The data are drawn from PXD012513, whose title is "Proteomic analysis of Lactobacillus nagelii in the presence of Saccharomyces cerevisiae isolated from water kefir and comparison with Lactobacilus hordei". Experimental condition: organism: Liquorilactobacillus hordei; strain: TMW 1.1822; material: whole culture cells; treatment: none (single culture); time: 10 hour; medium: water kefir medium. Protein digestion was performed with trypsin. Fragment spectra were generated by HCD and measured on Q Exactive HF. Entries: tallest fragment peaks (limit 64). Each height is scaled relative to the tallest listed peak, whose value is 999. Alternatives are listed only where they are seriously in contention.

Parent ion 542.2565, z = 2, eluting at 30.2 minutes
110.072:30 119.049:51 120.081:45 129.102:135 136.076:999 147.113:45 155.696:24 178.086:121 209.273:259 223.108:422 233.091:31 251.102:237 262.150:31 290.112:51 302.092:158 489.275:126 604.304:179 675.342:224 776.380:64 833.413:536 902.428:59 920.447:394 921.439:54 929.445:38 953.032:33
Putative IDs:
1. YSGTADNLSR - confident
Modifications: none; Chemical formula: C44H70N14O18; Calculated monoisotopic mass: 1082.4993 Da; Error: -0.7 ppm; Explained intensity: 77%; Bond coverage: 7 of 9; Source protein: Flagellar hook-associated protein 3 (BSQ49_10840, A0A3S6QWM9); Protein positions: 160-169; Taxon: Liquorilactobacillus hordei; Observed mass: 1082.498 Da; Order not shown by the fragments: N7-L8, S9-R10
Ions assigned:
136.076 Imm-Y
223.108 a2
233.091 b2-H2O
251.102 b2
262.150 y2
290.112 b3-H2O
489.275 y4
604.304 y5
675.342 y6
776.380 y7
833.413 y8
902.428 y9-H2O
920.447 y9